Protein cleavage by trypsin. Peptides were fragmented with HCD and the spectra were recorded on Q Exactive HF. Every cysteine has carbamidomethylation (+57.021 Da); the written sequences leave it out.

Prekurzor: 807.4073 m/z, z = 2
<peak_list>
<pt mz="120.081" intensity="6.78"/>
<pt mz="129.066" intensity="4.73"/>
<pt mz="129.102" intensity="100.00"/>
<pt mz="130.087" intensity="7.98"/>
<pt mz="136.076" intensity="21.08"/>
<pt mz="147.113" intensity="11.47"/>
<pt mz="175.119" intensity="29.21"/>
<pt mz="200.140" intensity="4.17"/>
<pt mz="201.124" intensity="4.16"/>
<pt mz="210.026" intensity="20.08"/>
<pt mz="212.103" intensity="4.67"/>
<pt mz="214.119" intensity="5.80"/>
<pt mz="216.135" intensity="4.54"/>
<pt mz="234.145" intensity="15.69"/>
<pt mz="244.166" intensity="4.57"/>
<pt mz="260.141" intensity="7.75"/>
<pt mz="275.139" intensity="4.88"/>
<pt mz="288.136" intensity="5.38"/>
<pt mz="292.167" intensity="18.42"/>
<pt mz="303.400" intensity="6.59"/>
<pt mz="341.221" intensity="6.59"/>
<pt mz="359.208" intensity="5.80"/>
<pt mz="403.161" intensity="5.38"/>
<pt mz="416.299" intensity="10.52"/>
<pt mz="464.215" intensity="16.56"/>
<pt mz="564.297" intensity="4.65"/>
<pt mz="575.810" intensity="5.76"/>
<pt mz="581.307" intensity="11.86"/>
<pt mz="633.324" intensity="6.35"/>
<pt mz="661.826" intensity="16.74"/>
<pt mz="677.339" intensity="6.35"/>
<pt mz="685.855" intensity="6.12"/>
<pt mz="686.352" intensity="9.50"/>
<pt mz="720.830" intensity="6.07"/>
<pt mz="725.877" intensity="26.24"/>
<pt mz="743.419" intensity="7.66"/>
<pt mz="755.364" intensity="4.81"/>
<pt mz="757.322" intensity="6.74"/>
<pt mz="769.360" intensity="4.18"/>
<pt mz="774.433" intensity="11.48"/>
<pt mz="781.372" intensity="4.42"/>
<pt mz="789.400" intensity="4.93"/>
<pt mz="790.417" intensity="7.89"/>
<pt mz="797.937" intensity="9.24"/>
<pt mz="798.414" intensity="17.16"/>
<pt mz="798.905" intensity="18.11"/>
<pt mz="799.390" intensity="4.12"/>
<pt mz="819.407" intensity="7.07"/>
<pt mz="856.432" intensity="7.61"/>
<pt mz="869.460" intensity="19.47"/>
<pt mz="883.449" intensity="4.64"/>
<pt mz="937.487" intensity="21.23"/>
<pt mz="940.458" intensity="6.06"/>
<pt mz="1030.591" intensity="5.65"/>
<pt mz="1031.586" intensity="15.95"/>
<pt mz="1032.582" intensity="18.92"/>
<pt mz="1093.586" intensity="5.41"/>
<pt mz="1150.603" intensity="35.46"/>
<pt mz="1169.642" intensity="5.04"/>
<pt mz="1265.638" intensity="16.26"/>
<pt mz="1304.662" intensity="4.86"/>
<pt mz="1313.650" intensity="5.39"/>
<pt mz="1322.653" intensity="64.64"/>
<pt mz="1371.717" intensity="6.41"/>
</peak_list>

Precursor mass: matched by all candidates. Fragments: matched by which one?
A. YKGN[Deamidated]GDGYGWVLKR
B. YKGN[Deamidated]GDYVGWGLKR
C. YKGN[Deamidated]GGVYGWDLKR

C, peptide YKGN[Deamidated]GGVYGWDLKR. Matched b and y ions by option: 12 for A, 12 for B and 15 for C.

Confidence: 99%
Annotation: 136.08 imm Y; 175.12 y1; 214.12 GGV internal; 275.14 b2-NH3; 292.17 b2; 416.30 y3; 464.22 b4; 575.81 y10^2; 633.32 y11^2; 661.83 y12^2; 677.34 b7; 725.88 y13^2; 774.43 y6; 798.41 precursor-H2O^2; 798.91 precursor-NH3^2; 937.49 y7; 1093.59 y9; 1150.60 y10; 1265.64 y11; 1304.66 y12-H2O; 1322.65 y12